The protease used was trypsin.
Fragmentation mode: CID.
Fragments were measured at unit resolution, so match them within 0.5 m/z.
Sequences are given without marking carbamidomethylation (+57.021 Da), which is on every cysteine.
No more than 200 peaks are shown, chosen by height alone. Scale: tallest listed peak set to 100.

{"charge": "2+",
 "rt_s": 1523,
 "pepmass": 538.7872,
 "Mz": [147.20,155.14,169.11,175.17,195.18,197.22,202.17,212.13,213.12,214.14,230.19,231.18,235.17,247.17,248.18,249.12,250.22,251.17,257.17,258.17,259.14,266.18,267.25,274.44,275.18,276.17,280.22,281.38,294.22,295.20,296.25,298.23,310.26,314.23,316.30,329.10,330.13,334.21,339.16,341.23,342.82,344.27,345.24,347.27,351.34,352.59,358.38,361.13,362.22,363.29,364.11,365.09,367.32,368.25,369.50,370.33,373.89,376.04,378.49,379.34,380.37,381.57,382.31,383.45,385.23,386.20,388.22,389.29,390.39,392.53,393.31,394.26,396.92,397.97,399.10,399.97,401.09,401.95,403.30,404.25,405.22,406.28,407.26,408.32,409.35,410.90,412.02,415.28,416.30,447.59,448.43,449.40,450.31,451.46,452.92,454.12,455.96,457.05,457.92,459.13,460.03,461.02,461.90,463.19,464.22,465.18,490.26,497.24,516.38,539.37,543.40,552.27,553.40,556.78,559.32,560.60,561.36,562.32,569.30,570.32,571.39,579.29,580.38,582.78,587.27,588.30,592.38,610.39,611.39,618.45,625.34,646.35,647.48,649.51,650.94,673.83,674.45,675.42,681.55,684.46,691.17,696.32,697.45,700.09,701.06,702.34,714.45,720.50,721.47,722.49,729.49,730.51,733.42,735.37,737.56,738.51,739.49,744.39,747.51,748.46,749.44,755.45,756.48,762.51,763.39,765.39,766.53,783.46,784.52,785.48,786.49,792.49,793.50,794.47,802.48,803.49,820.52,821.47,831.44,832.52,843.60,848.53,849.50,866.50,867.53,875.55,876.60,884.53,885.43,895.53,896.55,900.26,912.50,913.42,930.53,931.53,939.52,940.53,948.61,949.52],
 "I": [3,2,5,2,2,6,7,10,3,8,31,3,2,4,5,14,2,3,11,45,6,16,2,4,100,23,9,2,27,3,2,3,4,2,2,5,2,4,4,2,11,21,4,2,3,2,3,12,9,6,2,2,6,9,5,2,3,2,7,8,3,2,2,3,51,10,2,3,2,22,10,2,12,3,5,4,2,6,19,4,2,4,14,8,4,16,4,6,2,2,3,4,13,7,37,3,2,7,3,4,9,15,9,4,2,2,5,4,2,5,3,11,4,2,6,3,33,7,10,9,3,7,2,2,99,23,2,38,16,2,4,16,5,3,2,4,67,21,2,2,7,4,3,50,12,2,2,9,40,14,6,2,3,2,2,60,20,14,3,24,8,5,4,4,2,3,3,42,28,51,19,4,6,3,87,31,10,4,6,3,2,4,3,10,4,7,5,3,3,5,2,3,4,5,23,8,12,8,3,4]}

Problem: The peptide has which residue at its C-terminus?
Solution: It is lysine (K).

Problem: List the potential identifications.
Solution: HHQLAPVM(ox)K
Confidence: very high

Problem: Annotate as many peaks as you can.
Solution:
147.20 → y1
294.22 → y2
393.31 → y3
561.36 → y5
674.45 → y6
802.48 → y7
939.52 → y8
275.18 → b2
403.30 → b3
516.38 → b4
587.27 → b5
684.46 → b6
783.46 → b7
930.53 → b8
257.17 → b2-H2O
385.23 → b3-H2O
569.30 → b5-H2O
912.50 → b8-H2O
247.17 → a2
394.26 → y3 iso1
404.25 → b3 iso1
562.32 → y5 iso1
588.30 → b5 iso1
675.42 → y6 iso1
803.49 → y7 iso1
931.53 → b8 iso1
940.53 → y8 iso1

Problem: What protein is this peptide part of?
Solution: Universal stress protein (Bd3193, Q6MIG5, Bdellovibrio bacteriovorus), residues 71 to 79.